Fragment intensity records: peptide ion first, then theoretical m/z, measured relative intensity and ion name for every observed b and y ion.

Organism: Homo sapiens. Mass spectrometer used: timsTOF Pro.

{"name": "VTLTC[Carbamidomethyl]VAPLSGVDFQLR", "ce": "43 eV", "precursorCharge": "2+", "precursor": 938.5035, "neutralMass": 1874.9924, "mz": [314.207,415.255,563.330,575.286,674.354,678.357,745.391,777.425,834.447,842.444,921.479,955.528,1034.563,1131.616,1202.653,1301.721,1313.677,1461.752,1562.800], "intensity": [35,58,53,69,30,81,61,56,51,38,70,27,32,100,48,14,31,41,30], "label": ["b3","b4","y4","b5","b6","y5","b7","y6","y7","b8","y8","b9","y9","y10","y11","y12","b13","y13","y14"]}

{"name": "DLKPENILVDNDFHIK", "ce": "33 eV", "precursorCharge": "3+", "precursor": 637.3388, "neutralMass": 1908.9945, "mz": [357.213,397.256,454.266,544.324,550.790,569.311,583.309,607.332,659.351,697.352,757.380,773.394,777.402,810.436,888.421,923.520,987.489,1022.588,1100.573,1137.615], "intensity": [16,39,44,18,65,15,23,23,24,100,21,31,22,19,42,35,43,23,13,24], "label": ["b3","y3","b4","y4","y9^2","b10^2","b5","y10^2","y5","b6","b13^2","y6","y13^2","b7","y7","b8","y8","b9","y9","b10"]}

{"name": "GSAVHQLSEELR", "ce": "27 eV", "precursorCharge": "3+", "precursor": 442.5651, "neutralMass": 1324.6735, "mz": [288.203,417.246,452.225,506.265,546.288,555.799,580.284,591.317,633.320,634.833,693.368,746.404,874.463,1011.522], "intensity": [32,39,39,100,31,54,28,53,99,41,45,59,64,48], "label": ["y2","y3","b5","y8^2","y4","y9^2","b6","y10^2","y5","y11^2","b7","y6","y7","y8"]}

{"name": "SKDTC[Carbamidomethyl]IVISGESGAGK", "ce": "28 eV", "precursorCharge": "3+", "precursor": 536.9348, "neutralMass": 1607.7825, "mz": [346.664,419.225,432.209,531.268,592.240,605.289,692.321,705.324,761.383,804.392,805.405,904.473,917.476], "intensity": [85,45,10,80,37,36,100,42,23,47,36,19,25], "label": ["y8^2","y5","b4","b10^2","b5","y7","y8","b6","y15^2","b7","y9","y10","b8"]}

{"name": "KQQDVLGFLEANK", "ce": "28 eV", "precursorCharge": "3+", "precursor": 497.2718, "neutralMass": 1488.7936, "mz": [257.161,261.156,332.193,385.214,385.219,389.708,461.235,500.246,553.298,574.320,599.315,712.399,721.388,769.420,778.409,891.493,916.489,1029.573], "intensity": [27,41,40,31,11,44,85,39,33,100,47,41,52,59,83,19,43,14], "label": ["b2","y2","y3","b7^2","b3","y7^2","y4","b4","y10^2","y5","b5","b6","y6","b7","y7","y8","b8","b9"]}

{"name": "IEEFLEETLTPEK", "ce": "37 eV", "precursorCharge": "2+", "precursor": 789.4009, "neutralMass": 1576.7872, "mz": [372.177,373.208,519.245,632.329,761.372,817.430,946.473,991.462,1059.557,1206.625,1335.668], "intensity": [9,55,100,90,56,81,64,25,65,55,64], "label": ["b3","y3","b4","b5","b6","y7","y8","b8","y9","y10","y11"]}

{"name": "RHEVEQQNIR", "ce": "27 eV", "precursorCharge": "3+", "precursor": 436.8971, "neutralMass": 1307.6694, "mz": [326.164,402.246,423.210,522.278,530.305,651.321,658.363,779.379,787.406,1015.517], "intensity": [100,42,42,46,60,37,39,33,39,20], "label": ["b5^2","y3","b3","b4","y4","b5","y5","b6","y6","y8"]}

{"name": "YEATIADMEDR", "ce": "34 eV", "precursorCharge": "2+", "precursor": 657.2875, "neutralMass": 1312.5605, "mz": [290.146,293.113,364.150,419.188,465.198,550.229,665.256,736.293,849.377,950.425,1021.462,1150.505], "intensity": [24,100,24,54,17,41,27,87,80,52,72,19], "label": ["y2","b2","b3","y3","b4","y4","y5","y6","y7","y8","y9","y10"]}

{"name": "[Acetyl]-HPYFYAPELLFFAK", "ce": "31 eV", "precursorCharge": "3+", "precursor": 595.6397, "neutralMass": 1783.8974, "mz": [365.218,440.193,482.779,512.287,587.261,625.371,738.455,750.325,821.362,867.497,964.550,1047.457], "intensity": [63,77,79,100,63,38,65,55,100,66,48,22], "label": ["y3","b3","y8^2","y4","b4","y5","y6","b5","b6","y7","y8","b8"]}

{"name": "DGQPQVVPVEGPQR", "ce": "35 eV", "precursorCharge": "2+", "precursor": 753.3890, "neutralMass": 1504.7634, "mz": [457.252,526.226,625.294,685.363,724.362,782.416,881.484,980.552,1108.611,1205.664], "intensity": [52,100,83,83,23,66,36,83,45,12], "label": ["y4","b5","b6","y6","b7","y7","y8","y9","y10","y11"]}

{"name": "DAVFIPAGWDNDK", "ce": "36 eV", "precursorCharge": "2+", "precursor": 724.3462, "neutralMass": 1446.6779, "mz": [286.140,376.183,433.208,546.292,677.289,734.310,805.348,902.400,1015.484,1162.553,1261.621], "intensity": [68,27,50,28,44,35,29,54,100,36,51], "label": ["b3","y3","b4","b5","y5","y6","y7","y8","y9","y10","y11"]}

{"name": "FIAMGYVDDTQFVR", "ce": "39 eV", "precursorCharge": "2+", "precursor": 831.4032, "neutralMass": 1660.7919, "mz": [261.160,332.197,421.256,520.259,650.362,683.322,765.389,782.391,880.416,897.417,979.484,1142.548,1199.569,1330.610,1401.647], "intensity": [34,42,27,40,100,65,57,22,91,45,55,60,59,54,66], "label": ["b2","b3","y3","b5","y5","b6","y6","b7","y7","b8","y8","y9","y10","y11","y12"]}